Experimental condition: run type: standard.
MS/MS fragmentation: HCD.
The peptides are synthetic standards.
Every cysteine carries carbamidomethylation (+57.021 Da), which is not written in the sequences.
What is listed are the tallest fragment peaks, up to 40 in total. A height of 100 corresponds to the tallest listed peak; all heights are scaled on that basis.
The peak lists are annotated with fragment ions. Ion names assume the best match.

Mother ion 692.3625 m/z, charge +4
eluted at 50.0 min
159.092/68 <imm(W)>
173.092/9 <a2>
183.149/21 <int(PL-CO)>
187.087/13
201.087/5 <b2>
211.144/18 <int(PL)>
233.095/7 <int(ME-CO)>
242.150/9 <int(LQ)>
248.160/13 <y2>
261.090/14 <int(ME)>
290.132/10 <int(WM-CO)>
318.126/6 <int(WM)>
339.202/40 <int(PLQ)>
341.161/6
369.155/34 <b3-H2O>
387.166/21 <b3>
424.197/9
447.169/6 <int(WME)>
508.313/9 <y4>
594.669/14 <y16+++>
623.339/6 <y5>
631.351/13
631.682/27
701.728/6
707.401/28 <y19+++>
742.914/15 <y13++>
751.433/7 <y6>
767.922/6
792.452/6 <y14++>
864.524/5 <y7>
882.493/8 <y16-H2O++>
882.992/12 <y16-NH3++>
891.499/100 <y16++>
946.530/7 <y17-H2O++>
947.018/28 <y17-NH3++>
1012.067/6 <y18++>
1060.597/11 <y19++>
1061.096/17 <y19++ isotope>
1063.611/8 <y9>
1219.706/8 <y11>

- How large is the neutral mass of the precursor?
  The calculation (m/z − 1.00728) × 4 returns 2765.421 Da.

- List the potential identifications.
  EAWMEPLQPTVHQGVAQLKDFITK (0.99)

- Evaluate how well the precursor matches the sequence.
  Theoretical m/z = 692.3625, thus error = -0.1 ppm.

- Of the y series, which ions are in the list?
  y2, y4, y5, y6, y7, y9, y11, y13, y14, y16, y18 and y19.